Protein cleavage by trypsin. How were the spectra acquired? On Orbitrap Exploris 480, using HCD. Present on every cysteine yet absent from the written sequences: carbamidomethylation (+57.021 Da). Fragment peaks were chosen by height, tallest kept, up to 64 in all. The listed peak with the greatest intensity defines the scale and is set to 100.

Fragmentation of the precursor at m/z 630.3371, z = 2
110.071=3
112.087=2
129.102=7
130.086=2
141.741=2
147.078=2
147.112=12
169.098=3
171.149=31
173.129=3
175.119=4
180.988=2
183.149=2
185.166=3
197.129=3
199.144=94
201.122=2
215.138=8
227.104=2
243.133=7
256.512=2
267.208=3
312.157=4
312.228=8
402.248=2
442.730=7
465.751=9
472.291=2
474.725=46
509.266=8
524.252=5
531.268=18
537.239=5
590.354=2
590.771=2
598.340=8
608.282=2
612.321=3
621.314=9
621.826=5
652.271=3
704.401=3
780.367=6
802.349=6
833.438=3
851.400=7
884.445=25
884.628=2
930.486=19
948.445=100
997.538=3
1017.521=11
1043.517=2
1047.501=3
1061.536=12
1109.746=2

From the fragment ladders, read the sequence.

The precursor sits at m/z 630.3371 with charge 2+, so the neutral mass is 1258.660 Da.

Series: y; read from: C-terminus; start: water plus a proton (19.018):
y1 147.112: +128.094 = K
y 537.239: +390.127 = a gap (residues unknown)
y 652.271: +115.032 = D
y 780.367: +128.096 = K
y 851.400: +71.033 = A
y 948.445: +97.045 = P
y 1061.536: +113.091 = L/I
From the final y ion to the full peptide (MH+): 198.13 = maybe V + V

Series: b; read from: N-terminus; start: a proton (1.007):
b2 199.144: +198.137 = maybe V + V
b3 312.228: +113.084 = L/I

The steps fix <198.137>LPAKD<390.127>K, where a mass stands for residues that they leave open. L is written for L/I.

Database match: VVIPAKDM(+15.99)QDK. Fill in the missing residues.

198.137: VV, 198.137 by calculation
390.127: M(+15.99)QD, 390.121 by calculation
The peptide's calculated mass is 1258.659 Da.

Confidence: 0.99
Fragment annotation:
mz,ion
147.112,y1 +K
537.239,y4 +M(+15.99)QD
652.271,y5 +D
780.367,y6 +K
851.400,y7 +A
948.445,y8 +P
474.725,y8^2+
1061.536,y9 +I
531.268,y9^2+
199.144,b2 +VV
312.228,b3 +I
129.102,y1-H2O
130.086,y1-NH3
884.445,y8-CH4SO
442.730,y8-CH4SO^2+
997.538,y9-CH4SO
1043.517,y9-H2O
171.149,a2
598.340,p-CH4SO^2+
621.826,p-NH3^2+
169.098,int(PA)